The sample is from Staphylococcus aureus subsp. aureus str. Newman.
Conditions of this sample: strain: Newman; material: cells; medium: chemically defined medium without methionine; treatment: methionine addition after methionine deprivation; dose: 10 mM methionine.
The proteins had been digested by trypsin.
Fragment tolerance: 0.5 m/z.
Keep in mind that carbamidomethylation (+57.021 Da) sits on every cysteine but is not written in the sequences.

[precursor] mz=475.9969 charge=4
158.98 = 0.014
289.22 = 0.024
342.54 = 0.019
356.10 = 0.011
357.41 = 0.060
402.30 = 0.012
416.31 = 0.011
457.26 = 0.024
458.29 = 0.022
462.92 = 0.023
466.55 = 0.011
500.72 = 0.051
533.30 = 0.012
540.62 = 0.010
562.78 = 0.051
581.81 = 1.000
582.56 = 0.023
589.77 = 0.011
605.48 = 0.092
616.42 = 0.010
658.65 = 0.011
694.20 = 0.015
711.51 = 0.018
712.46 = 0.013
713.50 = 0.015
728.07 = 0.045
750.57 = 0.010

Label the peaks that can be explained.
289.22 is y2+; 500.72 is y12+++; 562.78 is y13+++; 581.81 is y14+++; 605.48 is y15+++

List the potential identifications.
SAGWIAHILEQYKDNR
Probability correct: 99%

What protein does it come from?
Citrate synthase (citZ, A0A0H3K8Z0), residues 335 to 350.

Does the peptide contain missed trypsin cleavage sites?
Number missed: 1, directly after K13.

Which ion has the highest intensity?
The annotation at m/z 581.81 is y14+++, which stands for the last 14 residues (GWIAHILEQYKDNR), charge 3+.